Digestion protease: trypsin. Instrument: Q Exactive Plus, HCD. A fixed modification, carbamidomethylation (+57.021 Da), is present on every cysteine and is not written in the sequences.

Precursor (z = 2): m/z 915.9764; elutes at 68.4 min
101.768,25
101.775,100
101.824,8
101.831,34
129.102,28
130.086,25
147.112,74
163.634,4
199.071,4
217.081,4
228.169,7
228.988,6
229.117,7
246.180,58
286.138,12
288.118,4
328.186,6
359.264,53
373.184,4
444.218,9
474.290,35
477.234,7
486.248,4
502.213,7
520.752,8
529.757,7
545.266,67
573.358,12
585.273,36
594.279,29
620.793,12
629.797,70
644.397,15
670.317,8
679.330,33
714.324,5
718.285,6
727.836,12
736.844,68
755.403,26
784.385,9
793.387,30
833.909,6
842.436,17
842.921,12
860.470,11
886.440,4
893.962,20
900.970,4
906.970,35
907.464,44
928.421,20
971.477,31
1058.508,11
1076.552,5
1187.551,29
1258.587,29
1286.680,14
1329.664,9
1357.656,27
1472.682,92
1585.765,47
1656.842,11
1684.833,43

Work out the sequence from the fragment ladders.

Precursor neutral mass is 1829.938 Da (m/z 915.9764, charge state 2+).

y ions read from the C-terminal end; the starting point is water plus a proton (19.018):
y1 147.112: +128.094 = K
y2 246.180: +99.068 = V
y3 359.264: +113.084 = L/I
y4 474.290: +115.026 = D
y5 573.358: +99.068 = V
y6 644.397: +71.039 = A
y8 860.470: +216.073 = a gap consistent with D + T, or E + S
y10 1076.552: +216.082 = a gap consistent with D + T, or E + S
y12 1286.680: +210.128 = a gap consistent with L/I + P
Beyond the last y ion, up to the whole peptide (MH+): 544.27 = an unassigned stretch

b series from the N-terminal end, starting value H+ (1.007):
b ion 373.184: +372.177 = possibly W + W
b ion 444.218: +71.034 = A
b ion 545.266: +101.048 = T
b ion 755.403: +210.137 = a gap consistent with L/I + P
b ion 842.436: +87.033 = S
b ion 971.477: +129.041 = E
b ion 1058.508: +87.031 = S
b ion 1187.551: +129.043 = E
b ion 1258.587: +71.036 = A
b ion 1357.656: +99.069 = V
b ion 1472.682: +115.026 = D
b ion 1585.765: +113.083 = L/I
b ion 1684.833: +99.068 = V
Final b -> MH+ less water: 128.10 = K

Combined: <372.177>AT<210.137>SESEAVDLVK. These steps give only the mass of each gap. L stands for leucine or isoleucine, which have the same mass.

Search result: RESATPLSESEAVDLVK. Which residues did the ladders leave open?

372.177: RES, 372.176 by calculation
210.137: PL, 210.137 by calculation
Peptide mass: 1829.937 Da (calculated).

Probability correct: 99%
Peak labels: y1-H2O 129.102, y1-NH3 130.086, y1 147.112, internal-ES-H2O 199.071, internal-ES 217.081, y2-H2O 228.169, internal-DL 229.117, y2 246.180, internal-AVD 286.138, internal-ESA 288.118, internal-VDL 328.186, y3 359.264, b3 373.184, b4 444.218, y4 474.290, b9-H2O++ 477.234, b10-H2O++ 520.752, b10++ 529.757, b5 545.266, y5 573.358, b11-H2O++ 585.273, b11++ 594.279, b12-H2O++ 620.793, b12++ 629.797, y6 644.397, b13++ 679.330, b14-H2O++ 727.836, b14++ 736.844, b7 755.403, b15-H2O++ 784.385, b15++ 793.387, b16-H2O++ 833.909, b8 842.436, b16++ 842.921, y8 860.470, precursor-H2O++ 906.970, precursor-NH3++ 907.464, b9 971.477, b10 1058.508, y10 1076.552, b11 1187.551, b12 1258.587, y12 1286.680, a13 1329.664, b13 1357.656, b14 1472.682, b15 1585.765, y16-H2O 1656.842, b16 1684.833